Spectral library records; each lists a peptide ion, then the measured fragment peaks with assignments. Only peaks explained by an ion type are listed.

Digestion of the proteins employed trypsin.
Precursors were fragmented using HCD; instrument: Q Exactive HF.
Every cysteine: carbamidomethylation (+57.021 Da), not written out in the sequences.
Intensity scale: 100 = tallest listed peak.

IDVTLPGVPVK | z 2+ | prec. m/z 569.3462
129.102,"14" [y1-H2O]
130.086,"5" [y1-NH3]
147.113,"11" [y1]
169.134,"4" [int. VP-CO]
187.107,"3" [int. DV-CO]
187.144,"4" [int. TL-CO]
197.129,"8" [int. VP]
201.123,"22" [a2]
215.101,"3" [int. DV]
215.139,"8" [int. TL]
229.118,"45" [b2]
254.150,"11" [int. PGV]
296.197,"4" [int. VPV]
298.140,"10" [int. DVT-H2O]
316.152,"4" [int. DVT]
328.185,"8" [b3]
343.234,"56" [y3]
411.224,"25" [b4-H2O]
429.235,"14" [b4]
450.269,"3" [int. PGVPV]
499.327,"3" [y5]
524.311,"2" [b5-H2O]
596.376,"100" [y6]
709.460,"16" [y7]
810.508,"36" [y8]
909.580,"16" [y9]
1024.605,"17" [y10]
Conf.: firm

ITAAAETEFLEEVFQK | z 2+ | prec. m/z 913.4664
147.114,"20" [y1]
187.144,"22" [a2]
197.129,"42" [b2-H2O]
215.140,"77" [b2]
243.134,"100" [int. LE]
268.165,"95" [b3-H2O]
286.176,"26" [b3]
315.165,"42" [int. TAAA]
357.214,"32" [b4]
422.238,"34" [y3]
650.345,"18" [y5]
779.404,"30" [y6]
1039.550,"37" [y8]
1168.604,"23" [y9]
1269.622,"83" [y10]
1398.672,"64" [y11]
1469.716,"42" [y12]
Conf.: firm

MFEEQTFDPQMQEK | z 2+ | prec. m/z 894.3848
101.072,"2" [immonium Q]
102.056,"2" [immonium E]
104.053,"5" [immonium M]
120.081,"9" [immonium F]
129.102,"3" [y1-H2O]
130.086,"2" [y1-NH3]
147.112,"10" [y1]
226.119,"2" [int. PQ]
241.081,"11" [int. EE-H2O]
249.124,"2" [int. TF]
251.121,"65" [a2]
258.108,"4" [int. EQ]
258.144,"4" [y2-H2O]
259.093,"9" [int. EE]
276.155,"9" [y2]
277.117,"13" [int. FE]
279.116,"48" [b2]
341.145,"4" [int. DPQ]
386.203,"8" [y3-H2O]
390.148,"2" [b3-H2O]
404.211,"15" [y3]
406.160,"12" [int. FEE]
408.158,"31" [b3]
485.217,"4" [int. PQMQ]
492.211,"2" [int. QTFD]
509.209,"4" [a4]
534.217,"4" [int. FEEQ]
535.253,"16" [y4]
537.200,"12" [b4]
665.259,"4" [b5]
748.294,"5" [b6-H2O]
760.366,"100" [y6]
766.309,"3" [b6]
875.392,"33" [y7]
1022.463,"32" [y8]
1123.508,"39" [y9]
1234.542,"12" [y10-NH3]
1251.553,"13" [y10]
1380.598,"16" [y11]
Conf.: firm

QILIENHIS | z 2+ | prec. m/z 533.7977
110.072,"47" [immonium H]
214.155,"100" [a2]
219.133,"5" [y2]
224.140,"24" [b2-H2O]
225.123,"6" [b2-NH3]
242.150,"28" [b2]
251.150,"15" [int. HI]
252.109,"9" [int. NH]
337.222,"10" [b3-H2O]
338.207,"24" [b3-NH3]
355.235,"7" [b3]
356.192,"17" [y3]
363.140,"8" [int. ENH-H2O]
365.193,"9" [int. NHI]
381.151,"36" [int. ENH]
415.730,"40" [b7-H2O 2+]
470.235,"17" [y4]
472.272,"5" [b8-H2O 2+]
494.233,"45" [int. IENH]
524.790,"21" [precursor-H2O 2+]
581.268,"17" [y5-H2O]
599.277,"54" [y5]
693.395,"28" [b6-H2O]
712.361,"51" [y6]
825.444,"45" [y7]
830.451,"22" [b7-H2O]
Conf.: firm